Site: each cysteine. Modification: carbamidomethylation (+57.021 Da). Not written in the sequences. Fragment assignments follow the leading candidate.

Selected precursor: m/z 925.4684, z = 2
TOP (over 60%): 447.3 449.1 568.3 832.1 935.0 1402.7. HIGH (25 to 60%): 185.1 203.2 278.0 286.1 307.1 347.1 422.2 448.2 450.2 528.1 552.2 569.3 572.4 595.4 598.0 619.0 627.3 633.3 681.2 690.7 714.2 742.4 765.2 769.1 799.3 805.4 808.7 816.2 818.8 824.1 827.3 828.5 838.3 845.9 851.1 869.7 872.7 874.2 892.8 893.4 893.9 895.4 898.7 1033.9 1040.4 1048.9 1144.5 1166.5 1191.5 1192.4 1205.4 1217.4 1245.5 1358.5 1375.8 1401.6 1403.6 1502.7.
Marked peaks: y5 at 568.3, y6 +L at 681.2, y10 at 1144.5, y11 +T at 1245.5, b2 +TT at 203.2, y9-NH3 at 1040.4, b2-H2O at 185.1, b3-H2O at 286.1
Candidate peptides:
* TTTATETSVNYLHIGNK - 90%
Modified residues: none
Elemental formula: C79H128N22O29
Intensity explained: 12%
Bonds covered: 5 of 16
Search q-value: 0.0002
Source protein: TPR repeat (Tery_1499, Q115N9)
Species: Trichodesmium erythraeum
Measured neutral mass: 1848.922 Da
Order taken from the database: T3-E6, S8-Y11, H13-K17

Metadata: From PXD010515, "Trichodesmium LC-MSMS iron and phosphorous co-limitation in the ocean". Source species: Trichodesmium erythraeum IMS101. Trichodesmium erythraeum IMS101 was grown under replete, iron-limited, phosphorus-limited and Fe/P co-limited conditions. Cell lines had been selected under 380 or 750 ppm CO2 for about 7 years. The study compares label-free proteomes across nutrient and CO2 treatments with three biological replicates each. Experimental condition: strain: IMS101. The proteins had been digested by trypsin. The measurements were made on Orbitrap Fusion. MS2 resolution: low (0.5 m/z tolerance).